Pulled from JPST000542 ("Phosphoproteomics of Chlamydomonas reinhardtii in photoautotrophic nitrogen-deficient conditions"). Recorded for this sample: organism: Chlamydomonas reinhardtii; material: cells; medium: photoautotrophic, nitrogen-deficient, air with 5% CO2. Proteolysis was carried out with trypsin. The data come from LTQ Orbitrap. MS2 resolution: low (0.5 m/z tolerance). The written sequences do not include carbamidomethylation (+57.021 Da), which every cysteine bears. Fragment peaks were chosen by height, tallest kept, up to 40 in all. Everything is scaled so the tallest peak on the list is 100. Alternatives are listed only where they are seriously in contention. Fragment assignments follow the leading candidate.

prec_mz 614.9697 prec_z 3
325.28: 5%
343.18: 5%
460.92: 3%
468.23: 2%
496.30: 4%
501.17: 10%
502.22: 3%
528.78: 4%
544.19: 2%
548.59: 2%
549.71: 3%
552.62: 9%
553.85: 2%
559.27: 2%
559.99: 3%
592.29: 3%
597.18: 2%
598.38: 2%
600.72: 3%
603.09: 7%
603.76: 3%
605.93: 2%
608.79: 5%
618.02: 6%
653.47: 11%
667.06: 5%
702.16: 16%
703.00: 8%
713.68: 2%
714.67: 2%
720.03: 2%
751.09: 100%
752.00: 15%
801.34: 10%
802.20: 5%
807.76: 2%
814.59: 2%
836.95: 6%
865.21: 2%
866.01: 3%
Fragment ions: b4 at 343.18, y14+++ at 501.17, b7-H2O at 592.29, y13-H3PO4++ at 653.47, y13++ at 702.16, y14++ at 751.09, y15++ at 801.34, y16++ at 836.95
Candidate: LGATPAVGQQPRPNS[+79.9663]GGR
Reliability: 90%
PTMs: phosphorylation on S15
Molecular formula: C73H124N27O27P
Calculated mass: 1841.8898 Da
Precursor error: -1.3 ppm
Matched intensity: 57%
Bonds covered: 4 of 17
Observed mass: 1841.887 Da